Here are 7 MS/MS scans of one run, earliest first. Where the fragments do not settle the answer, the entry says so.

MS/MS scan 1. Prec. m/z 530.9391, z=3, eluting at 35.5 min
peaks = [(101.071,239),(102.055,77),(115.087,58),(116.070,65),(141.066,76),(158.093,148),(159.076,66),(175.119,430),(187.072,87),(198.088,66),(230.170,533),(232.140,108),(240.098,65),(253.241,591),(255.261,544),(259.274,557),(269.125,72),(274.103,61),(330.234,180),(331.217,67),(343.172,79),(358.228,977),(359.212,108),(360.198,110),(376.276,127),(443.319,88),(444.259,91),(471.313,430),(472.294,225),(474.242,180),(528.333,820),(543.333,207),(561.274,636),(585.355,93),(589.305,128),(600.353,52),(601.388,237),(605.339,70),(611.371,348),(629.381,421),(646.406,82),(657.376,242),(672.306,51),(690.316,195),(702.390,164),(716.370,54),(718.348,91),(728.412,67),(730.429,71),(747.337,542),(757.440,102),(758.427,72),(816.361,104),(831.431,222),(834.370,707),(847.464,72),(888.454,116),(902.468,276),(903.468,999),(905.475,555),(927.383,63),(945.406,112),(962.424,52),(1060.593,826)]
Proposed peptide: [TMT6plex]-QIGTQSGESNQGR - near certain, 99%
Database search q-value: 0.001
Observed mass: 1589.795 Da
Matched peaks: y1 +R = 175.119, y2 +G = 232.140, y3 +Q = 360.198, y4 +N = 474.242, y5 +S = 561.274, y6 +E = 690.316, y7 +G = 747.337, y8 +S = 834.370, y9 +Q = 962.424, b1 +[TMT6plex]-Q = 358.228, b2 +I = 471.313, b3 +G = 528.333, b4 +T = 629.381, b5 +Q = 757.440, y1-NH3 = 158.093, y3-NH3 = 343.172, y6-H2O = 672.306, y8-H2O = 816.361, y9-NH3 = 945.406, b4-H2O = 611.371, a1 = 330.234, a2 = 443.319, a4 = 601.388, internal GT-H2O = 141.066, internal GT = 159.076, internal GE = 187.072, internal SGE = 274.103, imm(Q) = 101.071, imm(E) = 102.055, intact tag = 230.170

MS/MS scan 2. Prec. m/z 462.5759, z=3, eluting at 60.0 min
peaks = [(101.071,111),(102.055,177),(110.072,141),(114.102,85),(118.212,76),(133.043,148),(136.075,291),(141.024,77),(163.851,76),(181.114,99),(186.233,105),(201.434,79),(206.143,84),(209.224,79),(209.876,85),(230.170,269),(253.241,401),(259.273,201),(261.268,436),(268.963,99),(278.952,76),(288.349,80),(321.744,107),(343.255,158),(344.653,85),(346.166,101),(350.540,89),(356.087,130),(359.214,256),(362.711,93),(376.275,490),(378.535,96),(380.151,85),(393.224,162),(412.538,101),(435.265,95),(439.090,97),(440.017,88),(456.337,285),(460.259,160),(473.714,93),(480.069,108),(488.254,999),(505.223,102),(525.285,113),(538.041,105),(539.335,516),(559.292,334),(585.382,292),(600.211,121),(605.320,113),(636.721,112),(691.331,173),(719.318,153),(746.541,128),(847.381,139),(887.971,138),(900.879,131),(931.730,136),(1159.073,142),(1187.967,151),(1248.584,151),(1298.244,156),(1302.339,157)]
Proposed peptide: [TMT6plex]-EEAC[Carbamidomethyl]QYK[TMT6plex] - near certain, 98%
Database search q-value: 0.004
Observed mass: 1384.706 Da
Matched peaks: y1 +K[TMT6plex] = 376.275, y2 +Y = 539.335, b1 +[TMT6plex]-E = 359.214, b2 +E = 488.254, b3 +A = 559.292, b4 +C[Carbamidomethyl] = 719.318, b5 +Q = 847.381, a2 = 460.259, a4 = 691.331, imm(Q) = 101.071, imm(E) = 102.055, imm(C(cam)) = 133.043, imm(Y) = 136.075, intact tag = 230.170

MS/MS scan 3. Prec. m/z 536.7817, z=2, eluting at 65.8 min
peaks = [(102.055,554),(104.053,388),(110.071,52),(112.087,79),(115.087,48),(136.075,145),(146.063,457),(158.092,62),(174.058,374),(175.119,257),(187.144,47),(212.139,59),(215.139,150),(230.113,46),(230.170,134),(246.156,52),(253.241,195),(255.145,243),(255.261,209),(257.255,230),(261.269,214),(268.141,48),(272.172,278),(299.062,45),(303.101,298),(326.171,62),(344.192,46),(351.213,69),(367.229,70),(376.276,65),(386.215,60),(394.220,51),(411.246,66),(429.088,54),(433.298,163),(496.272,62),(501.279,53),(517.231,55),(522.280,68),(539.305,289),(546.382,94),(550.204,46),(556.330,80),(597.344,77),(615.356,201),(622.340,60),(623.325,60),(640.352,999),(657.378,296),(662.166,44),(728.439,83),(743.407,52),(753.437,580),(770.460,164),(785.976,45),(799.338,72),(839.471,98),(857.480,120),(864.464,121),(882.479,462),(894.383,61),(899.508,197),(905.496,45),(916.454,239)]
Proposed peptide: [Acetyl]-MELTQRPR - near certain, 99%
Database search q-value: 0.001
Observed mass: 1071.549 Da
Matched peaks: y1 +R = 175.119, y2 +P = 272.172, y4 +QR = 556.330, y5 +T = 657.378, y6 +L = 770.460, y7 +E = 899.508, b1 +[Acetyl]-M = 174.058, b2 +E = 303.101, b4 +LT = 517.231, y1-NH3 = 158.092, y2-NH3 = 255.145, y3-NH3 = 411.246, y4-NH3 = 539.305, y5-NH3 = 640.352, y6-NH3 = 753.437, y7-NH3 = 882.479, a1 = 146.063, internal LT-CO = 187.144, internal LT = 215.139, internal TQ = 230.113, internal TQR = 386.215, imm(E) = 102.055, imm(M) = 104.053, imm(R-NH3) = 112.087

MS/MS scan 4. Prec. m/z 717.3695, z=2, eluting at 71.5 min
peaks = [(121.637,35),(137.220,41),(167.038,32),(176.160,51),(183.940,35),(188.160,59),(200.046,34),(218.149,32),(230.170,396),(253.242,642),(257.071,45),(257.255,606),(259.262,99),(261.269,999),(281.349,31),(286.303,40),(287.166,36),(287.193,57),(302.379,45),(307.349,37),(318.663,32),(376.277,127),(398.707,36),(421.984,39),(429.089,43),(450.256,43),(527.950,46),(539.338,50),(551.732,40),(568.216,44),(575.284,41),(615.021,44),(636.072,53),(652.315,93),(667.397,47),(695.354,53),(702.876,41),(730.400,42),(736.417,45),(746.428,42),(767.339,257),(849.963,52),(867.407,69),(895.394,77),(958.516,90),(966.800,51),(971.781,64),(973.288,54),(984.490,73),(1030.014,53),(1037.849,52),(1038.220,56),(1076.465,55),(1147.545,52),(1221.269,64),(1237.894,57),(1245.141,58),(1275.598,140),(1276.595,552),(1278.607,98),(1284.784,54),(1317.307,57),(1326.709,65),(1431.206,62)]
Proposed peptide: [TMT6plex]-GYSDDQYK[TMT6plex] - very likely, 90%
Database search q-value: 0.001
Observed mass: 1432.724 Da
Matched peaks: y1 +K[TMT6plex] = 376.277, y2 +Y = 539.338, y3 +Q = 667.397, y6 +SDD = 984.490, y7 +Y = 1147.545, b1 +[TMT6plex]-G = 287.193, b2 +Y = 450.256, b4 +SD = 652.315, b5 +D = 767.339, b6 +Q = 895.394, a6 = 867.407, intact tag = 230.170

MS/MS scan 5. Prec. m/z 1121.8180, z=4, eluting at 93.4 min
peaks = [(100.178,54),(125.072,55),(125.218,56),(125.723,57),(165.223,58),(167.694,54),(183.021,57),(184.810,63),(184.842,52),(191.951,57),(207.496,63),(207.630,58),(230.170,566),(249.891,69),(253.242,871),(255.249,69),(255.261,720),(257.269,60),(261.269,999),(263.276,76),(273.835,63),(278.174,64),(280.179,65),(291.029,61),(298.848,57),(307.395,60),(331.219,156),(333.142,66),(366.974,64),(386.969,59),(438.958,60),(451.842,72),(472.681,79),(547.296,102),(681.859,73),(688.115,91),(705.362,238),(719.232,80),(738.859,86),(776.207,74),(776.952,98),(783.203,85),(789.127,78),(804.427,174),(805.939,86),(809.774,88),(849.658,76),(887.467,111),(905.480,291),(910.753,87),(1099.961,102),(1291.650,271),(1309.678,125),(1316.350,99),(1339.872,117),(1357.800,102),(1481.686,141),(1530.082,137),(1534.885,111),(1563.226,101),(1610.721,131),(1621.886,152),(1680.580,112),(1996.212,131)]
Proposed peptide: [TMT6plex]-TSEASVTVTGEK[TMT6plex]PVEEGNENK[TMT6plex]EESK[TMT6plex]GEEGGETTE - toss-up, 60%
Observed mass: 4483.243 Da
Matched peaks: y12 = 1481.686, y13 +E = 1610.721, b1 +[TMT6plex]-T = 331.219, b3 +SE = 547.296, b5 +AS = 705.362, b6 +V = 804.427, b7 +T = 905.480, b11 = 1291.650, b7-H2O = 887.467, intact tag = 230.170

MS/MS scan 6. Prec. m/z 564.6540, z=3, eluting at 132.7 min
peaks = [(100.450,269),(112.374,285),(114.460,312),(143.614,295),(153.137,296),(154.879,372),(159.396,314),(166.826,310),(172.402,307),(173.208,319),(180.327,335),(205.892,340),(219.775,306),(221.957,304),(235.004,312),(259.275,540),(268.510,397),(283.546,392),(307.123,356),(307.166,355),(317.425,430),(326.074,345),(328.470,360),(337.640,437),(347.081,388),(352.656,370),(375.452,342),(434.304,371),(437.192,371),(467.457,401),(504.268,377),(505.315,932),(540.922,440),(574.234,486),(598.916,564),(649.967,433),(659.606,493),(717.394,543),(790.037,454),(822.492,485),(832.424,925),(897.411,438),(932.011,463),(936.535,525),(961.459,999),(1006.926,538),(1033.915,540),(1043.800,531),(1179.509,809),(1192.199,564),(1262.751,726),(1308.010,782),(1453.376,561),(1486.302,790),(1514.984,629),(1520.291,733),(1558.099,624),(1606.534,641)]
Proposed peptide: [TMT6plex]-ESGLTDELIEK[TMT6plex] - very likely, 90%
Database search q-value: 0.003
Observed mass: 1690.940 Da
Matched peaks: y2 +EK[TMT6plex] = 505.315, b5 = 717.394, b6 +D = 832.424, b7 +E = 961.459

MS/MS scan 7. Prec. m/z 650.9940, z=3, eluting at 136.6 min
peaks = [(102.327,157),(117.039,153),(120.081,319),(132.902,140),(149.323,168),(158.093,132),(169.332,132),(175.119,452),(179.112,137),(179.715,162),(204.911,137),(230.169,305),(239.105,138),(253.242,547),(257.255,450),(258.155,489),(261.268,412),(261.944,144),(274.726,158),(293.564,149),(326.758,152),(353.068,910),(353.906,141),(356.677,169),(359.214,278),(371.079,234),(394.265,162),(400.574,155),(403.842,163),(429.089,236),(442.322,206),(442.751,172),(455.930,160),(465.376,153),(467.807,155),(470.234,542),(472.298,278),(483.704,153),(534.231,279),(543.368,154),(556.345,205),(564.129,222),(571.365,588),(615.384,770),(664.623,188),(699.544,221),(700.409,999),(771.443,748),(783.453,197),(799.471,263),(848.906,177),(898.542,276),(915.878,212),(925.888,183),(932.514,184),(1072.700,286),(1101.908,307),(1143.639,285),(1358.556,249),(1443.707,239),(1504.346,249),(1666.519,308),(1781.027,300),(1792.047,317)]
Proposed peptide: [TMT6plex]-VIEEAPSTFVDPDM[Oxidation]R - very likely, 90%
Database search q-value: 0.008
Observed mass: 1949.960 Da
Matched peaks: y1 +R = 175.119, y4 +PDM[Oxidation] = 534.231, b2 +[TMT6plex]-VI = 442.322, b3 +E = 571.365, b4 +E = 700.409, b5 +A = 771.443, y1-NH3 = 158.093, y2-CH4SO = 258.155, y4-CH4SO = 470.234, a3 = 543.368, imm(F) = 120.081, intact tag = 230.169

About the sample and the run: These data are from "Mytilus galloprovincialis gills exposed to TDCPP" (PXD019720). The sample originates from Mytilus galloprovincialis. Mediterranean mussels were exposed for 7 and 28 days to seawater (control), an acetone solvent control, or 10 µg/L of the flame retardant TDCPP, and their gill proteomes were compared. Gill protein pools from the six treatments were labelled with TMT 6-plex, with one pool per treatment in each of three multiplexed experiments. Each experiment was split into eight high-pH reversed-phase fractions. Experimental condition: run type: fraction series; material: gills; mixed conditions: control, solvent control (acetone) and TDCPP 10 µg/L at 7 and 28 days; extract: high pH reversed-phase peptide fraction; fraction: fraction 2. The enzyme used for digestion was trypsin. Instrument of acquisition: LTQ Orbitrap Elite.